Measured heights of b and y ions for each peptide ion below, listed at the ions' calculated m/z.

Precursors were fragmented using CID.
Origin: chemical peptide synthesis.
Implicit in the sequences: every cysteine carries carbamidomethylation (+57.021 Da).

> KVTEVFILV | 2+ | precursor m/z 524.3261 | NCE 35
    mz:231.1703 int:250 [y2]
    mz:329.2183 int:20 [b3]
    mz:344.2544 int:70 [y3]
    mz:409.2445 int:140 [b7 2+]
    mz:458.2609 int:50 [b4]
    mz:465.7866 int:999 [b8 2+]
    mz:491.3228 int:260 [y4]
    mz:557.3293 int:310 [b5]
    mz:590.3912 int:30 [y5]
    mz:704.3978 int:130 [b6]
    mz:817.4818 int:659 [b7]
    mz:820.4815 int:10 [y7]
    mz:930.5659 int:370 [b8]

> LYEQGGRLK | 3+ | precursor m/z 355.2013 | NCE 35
    mz:265.6741 int:10 [y5 2+]
    mz:277.1547 int:120 [b2]
    mz:329.7034 int:60 [y6 2+]
    mz:394.2247 int:819 [y7 2+]
    mz:459.2456 int:10 [b8 2+]
    mz:475.7563 int:999 [y8 2+]
    mz:530.3409 int:20 [y5]

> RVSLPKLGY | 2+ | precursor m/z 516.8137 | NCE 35
    mz:182.0812 int:70 [y1]
    mz:239.1026 int:80 [y2]
    mz:256.1768 int:10 [b2]
    mz:341.2239 int:30 [b6 2+]
    mz:343.2088 int:30 [b3]
    mz:352.1867 int:90 [y3]
    mz:389.2289 int:999 [y7 2+]
    mz:397.7660 int:569 [b7 2+]
    mz:426.2767 int:230 [b8 2+]
    mz:438.7631 int:20 [y8 2+]
    mz:456.2929 int:420 [b4]
    mz:480.2816 int:40 [y4]
    mz:553.3456 int:30 [b5]
    mz:577.3344 int:130 [y5]
    mz:681.4406 int:549 [b6]
    mz:777.4505 int:20 [y7]
    mz:794.5247 int:80 [b7]
    mz:876.5189 int:20 [y8]

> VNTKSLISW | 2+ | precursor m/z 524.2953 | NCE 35
    mz:205.0972 int:400 [y1]
    mz:214.1186 int:140 [b2]
    mz:292.1292 int:939 [y2]
    mz:315.1663 int:60 [b3]
    mz:405.2133 int:110 [y3]
    mz:422.2504 int:20 [b8 2+]
    mz:443.2613 int:30 [b4]
    mz:474.7611 int:30 [y8 2+]
    mz:530.2933 int:20 [b5]
    mz:605.3293 int:70 [y5]
    mz:643.3774 int:140 [b6]
    mz:733.4243 int:90 [y6]
    mz:756.4614 int:999 [b7]
    mz:834.4720 int:370 [y7]
    mz:843.4935 int:500 [b8]
    mz:948.5149 int:50 [y8]

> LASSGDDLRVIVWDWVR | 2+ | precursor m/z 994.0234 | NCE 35
    mz:460.2667 int:420 [y3]
    mz:575.2936 int:30 [y4]
    mz:614.8511 int:20 [y9 2+]
    mz:646.2679 int:10 [b7]
    mz:671.3931 int:999 [y10 2+]
    mz:728.9066 int:320 [y11 2+]
    mz:761.3729 int:70 [y5]
    mz:814.9308 int:10 [y13 2+]
    mz:858.4468 int:60 [y14 2+]
    mz:860.4413 int:90 [y6]
    mz:901.9628 int:40 [y15 2+]
    mz:915.4531 int:40 [b9]
    mz:937.4814 int:30 [y16 2+]
    mz:973.5254 int:130 [y7]
    mz:1014.5214 int:20 [b10]
    mz:1072.5939 int:110 [y8]
    mz:1127.6055 int:50 [b11]
    mz:1226.6740 int:60 [b12]
    mz:1228.6949 int:10 [y9]
    mz:1341.7791 int:20 [y10]
    mz:1412.7533 int:40 [b13]
    mz:1527.7802 int:509 [b14]
    mz:1713.8595 int:20 [b15]
    mz:1812.9279 int:50 [b16]

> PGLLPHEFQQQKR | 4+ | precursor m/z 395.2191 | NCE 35
    mz:155.0815 int:50 [b2]
    mz:175.1190 int:60 [y1]
    mz:268.1656 int:60 [b3]
    mz:303.2139 int:60 [y2]
    mz:308.1843 int:200 [b6 2+]
    mz:344.1985 int:10 [y5 2+]
    mz:367.5247 int:160 [y8 3+]
    mz:372.7056 int:120 [b7 2+]
    mz:381.2496 int:110 [b4]
    mz:399.8756 int:250 [y9 3+]
    mz:417.7327 int:240 [y6 2+]
    mz:431.2725 int:80 [y3]
    mz:437.5703 int:180 [y10 3+]
    mz:446.2398 int:50 [b8 2+]
    mz:475.2650 int:100 [y11 3+]
    mz:478.3024 int:190 [b5]
    mz:482.2540 int:350 [y7 2+]
    mz:494.2722 int:509 [y12 3+]
    mz:510.2691 int:50 [b9 2+]
    mz:550.7834 int:270 [y8 2+]
    mz:559.3311 int:50 [y4]
    mz:574.2984 int:20 [b10 2+]
    mz:599.3098 int:999 [y9 2+]
    mz:615.3613 int:10 [b6]
    mz:655.8518 int:160 [y10 2+]
    mz:687.3896 int:20 [y5]
    mz:834.4581 int:20 [y6]
    mz:963.5007 int:10 [y7]

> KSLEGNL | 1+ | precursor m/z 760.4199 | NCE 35
    mz:216.1343 int:19 [b2]
    mz:246.1448 int:38 [y2]
    mz:303.1663 int:132 [y3]
    mz:329.2183 int:189 [b3]
    mz:432.2089 int:339 [y4]
    mz:458.2609 int:923 [b4]
    mz:515.2824 int:659 [b5]
    mz:545.2930 int:547 [y5]
    mz:629.3253 int:999 [b6]
    mz:632.3250 int:528 [y6]

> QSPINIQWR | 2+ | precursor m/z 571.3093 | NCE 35
    mz:216.0979 int:133 [b2]
    mz:361.1983 int:400 [y2]
    mz:463.7640 int:733 [y7 2+]
    mz:489.2568 int:999 [y3]
    mz:602.3409 int:400 [y4]
    mz:716.3839 int:466 [y5]
    mz:926.5207 int:599 [y7]

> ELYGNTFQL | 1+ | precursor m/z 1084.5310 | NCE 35
    mz:407.2289 int:59 [y3]
    mz:463.2187 int:29 [b4]
    mz:508.2766 int:29 [y4]
    mz:577.2617 int:132 [b5]
    mz:622.3195 int:44 [y5]
    mz:678.3093 int:220 [b6]
    mz:679.3409 int:309 [y6]
    mz:825.3777 int:470 [b7]
    mz:842.4043 int:999 [y7]
    mz:953.4363 int:646 [b8]
    mz:955.4883 int:29 [y8]

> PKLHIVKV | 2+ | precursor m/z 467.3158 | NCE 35
    mz:226.1550 int:130 [b2]
    mz:246.1812 int:130 [y2]
    mz:295.1947 int:10 [b5 2+]
    mz:298.2000 int:20 [y5 2+]
    mz:339.2391 int:70 [b3]
    mz:345.2496 int:140 [y3]
    mz:354.7420 int:50 [y6 2+]
    mz:408.7763 int:999 [b7 2+]
    mz:418.7895 int:350 [y7 2+]
    mz:458.3337 int:949 [y4]
    mz:476.2980 int:50 [b4]
    mz:589.3820 int:110 [b5]
    mz:595.3926 int:80 [y5]
    mz:688.4504 int:290 [b6]
    mz:708.4767 int:220 [y6]
    mz:816.5454 int:60 [b7]
    mz:836.5717 int:20 [y7]

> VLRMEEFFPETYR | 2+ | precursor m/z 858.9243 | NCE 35
    mz:338.1823 int:55 [y2]
    mz:369.2609 int:204 [b3]
    mz:379.6969 int:19 [b6 2+]
    mz:439.2299 int:462 [y3]
    mz:453.2311 int:37 [b7 2+]
    mz:480.2347 int:19 [y7 2+]
    mz:500.3014 int:111 [b4]
    mz:526.7653 int:74 [b8 2+]
    mz:568.2725 int:222 [y4]
    mz:575.2917 int:55 [b9 2+]
    mz:609.2773 int:55 [y9 2+]
    mz:629.3439 int:555 [b5]
    mz:639.8130 int:111 [b10 2+]
    mz:665.3253 int:611 [y5]
    mz:690.3369 int:74 [b11 2+]
    mz:752.8481 int:370 [y11 2+]
    mz:758.3865 int:629 [b6]
    mz:771.8685 int:222 [b12 2+]
    mz:809.3901 int:204 [y12 2+]
    mz:812.3937 int:518 [y6]
    mz:905.4550 int:148 [b7]
    mz:959.4622 int:629 [y7]
    mz:1052.5233 int:999 [b8]
    mz:1088.5048 int:721 [y8]
    mz:1149.5762 int:55 [b9]
    mz:1217.5474 int:204 [y9]
    mz:1278.6188 int:684 [b10]
    mz:1348.5878 int:462 [y10]
    mz:1379.6664 int:111 [b11]
    mz:1542.7297 int:204 [b12]

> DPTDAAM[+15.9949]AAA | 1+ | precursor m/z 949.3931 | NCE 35
    mz:379.1646 int:10 [y4]
    mz:500.1987 int:30 [b5]
    mz:571.2358 int:40 [b6]
    mz:636.2657 int:20 [y7]
    mz:718.2712 int:150 [b7]
    mz:789.3083 int:450 [b8]
    mz:834.3662 int:40 [y9]
    mz:860.3455 int:999 [b9]